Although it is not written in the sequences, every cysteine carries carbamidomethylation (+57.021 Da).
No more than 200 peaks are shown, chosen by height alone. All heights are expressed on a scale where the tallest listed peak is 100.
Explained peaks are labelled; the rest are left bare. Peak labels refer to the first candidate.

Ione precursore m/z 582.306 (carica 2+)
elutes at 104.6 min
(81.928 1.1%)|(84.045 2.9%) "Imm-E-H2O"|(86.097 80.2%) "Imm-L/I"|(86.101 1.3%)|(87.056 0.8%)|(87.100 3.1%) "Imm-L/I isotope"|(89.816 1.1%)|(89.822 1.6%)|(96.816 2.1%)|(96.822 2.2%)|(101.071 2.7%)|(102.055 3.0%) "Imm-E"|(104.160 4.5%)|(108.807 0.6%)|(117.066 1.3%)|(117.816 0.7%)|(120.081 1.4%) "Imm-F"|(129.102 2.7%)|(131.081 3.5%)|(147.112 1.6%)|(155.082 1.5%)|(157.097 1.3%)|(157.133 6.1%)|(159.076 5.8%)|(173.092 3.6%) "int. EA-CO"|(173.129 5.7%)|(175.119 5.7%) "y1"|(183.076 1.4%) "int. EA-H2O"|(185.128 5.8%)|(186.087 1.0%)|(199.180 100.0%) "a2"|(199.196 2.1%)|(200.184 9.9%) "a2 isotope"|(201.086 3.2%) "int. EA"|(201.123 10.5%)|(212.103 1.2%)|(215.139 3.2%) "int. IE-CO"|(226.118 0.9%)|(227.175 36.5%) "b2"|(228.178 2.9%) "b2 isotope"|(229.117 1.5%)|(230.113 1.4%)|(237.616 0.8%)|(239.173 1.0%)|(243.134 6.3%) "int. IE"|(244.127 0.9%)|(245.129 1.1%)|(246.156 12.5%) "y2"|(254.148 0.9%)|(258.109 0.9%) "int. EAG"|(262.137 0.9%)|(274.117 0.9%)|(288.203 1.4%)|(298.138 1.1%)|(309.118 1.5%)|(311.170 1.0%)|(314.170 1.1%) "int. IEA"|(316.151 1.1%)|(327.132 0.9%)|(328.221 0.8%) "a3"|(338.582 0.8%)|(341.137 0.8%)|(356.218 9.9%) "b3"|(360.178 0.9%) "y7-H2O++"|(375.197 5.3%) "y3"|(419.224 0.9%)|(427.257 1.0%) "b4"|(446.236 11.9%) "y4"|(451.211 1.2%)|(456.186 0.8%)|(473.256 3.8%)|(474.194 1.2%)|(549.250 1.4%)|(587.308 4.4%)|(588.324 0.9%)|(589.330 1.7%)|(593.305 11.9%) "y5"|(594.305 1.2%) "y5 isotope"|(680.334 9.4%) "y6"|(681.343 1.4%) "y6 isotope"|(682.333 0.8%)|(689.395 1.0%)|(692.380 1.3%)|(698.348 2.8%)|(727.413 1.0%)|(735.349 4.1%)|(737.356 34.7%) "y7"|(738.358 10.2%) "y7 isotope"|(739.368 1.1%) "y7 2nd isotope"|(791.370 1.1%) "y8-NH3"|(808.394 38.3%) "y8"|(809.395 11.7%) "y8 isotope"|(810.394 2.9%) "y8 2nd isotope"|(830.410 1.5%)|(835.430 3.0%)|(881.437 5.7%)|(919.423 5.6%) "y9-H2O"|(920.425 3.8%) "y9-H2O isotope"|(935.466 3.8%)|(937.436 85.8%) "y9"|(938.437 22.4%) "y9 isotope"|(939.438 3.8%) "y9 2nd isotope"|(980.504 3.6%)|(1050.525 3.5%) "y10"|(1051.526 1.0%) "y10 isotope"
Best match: LIEAGSFAEAR
Confidence in the match: 99%
Theoretical neutral mass: 1162.5982 Da
Intensity explained: 81%
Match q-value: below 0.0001
Neutral mass: 1162.597 Da
Order taken from the database: none

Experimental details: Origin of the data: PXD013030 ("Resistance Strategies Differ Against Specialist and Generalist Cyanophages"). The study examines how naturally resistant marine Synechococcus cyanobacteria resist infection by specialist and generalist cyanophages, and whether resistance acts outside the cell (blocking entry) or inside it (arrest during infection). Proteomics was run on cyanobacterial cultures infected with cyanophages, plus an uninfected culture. Experimental condition: organism: Synechococcus; treatment: cyanophage infection. Proteins were cut into peptides with trypsin. The fragmentation method was HCD, and the measurements were made on Q Exactive.